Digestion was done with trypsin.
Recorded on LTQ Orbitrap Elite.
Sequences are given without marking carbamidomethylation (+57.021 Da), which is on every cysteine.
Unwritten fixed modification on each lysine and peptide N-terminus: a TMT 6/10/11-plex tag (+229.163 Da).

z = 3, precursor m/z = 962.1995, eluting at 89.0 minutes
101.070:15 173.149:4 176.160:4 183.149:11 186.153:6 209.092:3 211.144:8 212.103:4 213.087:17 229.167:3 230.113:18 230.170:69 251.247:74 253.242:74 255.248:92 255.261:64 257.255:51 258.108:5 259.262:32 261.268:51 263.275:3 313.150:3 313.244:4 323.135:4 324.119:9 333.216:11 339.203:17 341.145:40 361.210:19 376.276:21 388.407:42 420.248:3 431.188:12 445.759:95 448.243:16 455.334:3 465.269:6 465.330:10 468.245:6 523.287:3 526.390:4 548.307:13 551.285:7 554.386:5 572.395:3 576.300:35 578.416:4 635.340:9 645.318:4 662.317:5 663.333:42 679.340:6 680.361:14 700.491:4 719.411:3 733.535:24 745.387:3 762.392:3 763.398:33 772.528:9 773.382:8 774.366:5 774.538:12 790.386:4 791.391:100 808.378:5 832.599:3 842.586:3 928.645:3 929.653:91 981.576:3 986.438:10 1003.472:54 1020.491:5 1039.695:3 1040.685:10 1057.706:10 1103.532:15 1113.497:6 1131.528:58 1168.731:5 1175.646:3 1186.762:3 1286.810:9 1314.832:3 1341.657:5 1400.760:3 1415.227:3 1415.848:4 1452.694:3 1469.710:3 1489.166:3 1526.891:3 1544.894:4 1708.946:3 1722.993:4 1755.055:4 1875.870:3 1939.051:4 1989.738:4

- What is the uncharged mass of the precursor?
  2883.577 Da, the result of (m/z minus 1.00728) times 3.

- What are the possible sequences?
  MSQSQPDQPLQETQQPVKK (99%)

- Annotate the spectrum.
  376.28 = y1 +K | 733.54 = y2 +K | 832.60 = y3 +V | 929.65 = y4 +P | 465.33 = y4(2+) | 1057.71 = y5 +Q | 1286.81 = y7 +TQ | 1415.85 = y8 +E | 361.21 = b1 +M | 448.24 = b2 +S | 576.30 = b3 +Q | 663.33 = b4 +S | 791.39 = b5 +Q | 1003.47 = b7 +PD | 1131.53 = b8 +Q | 1341.66 = b10 +PL | 1469.71 = b11 +Q | 1040.69 = y5-17 | 1168.73 = y6-17 | 1526.89 = y9-17 | 645.32 = b4-18 | 773.38 = b5-18 | 774.37 = b5-17 | 986.44 = b7-17 | 1452.69 = b11-17 | 333.22 = a1 | 420.25 = a2 | 548.31 = a3 | 635.34 = a4 | 763.40 = a5 | 1103.53 = a8 | 313.15 = internal SQP | 339.20 = internal QPL | 341.15 = internal QPD | 431.19 = internal SQSQ | 468.25 = internal PLQE | 551.29 = internal PDQPL | 554.39 = internal PVK | 679.34 = internal PDQPLQ | 101.07 = immonium Q | 230.17 = whole tag

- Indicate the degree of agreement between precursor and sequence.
  Calc. m/z 962.1984, error +1.2 ppm.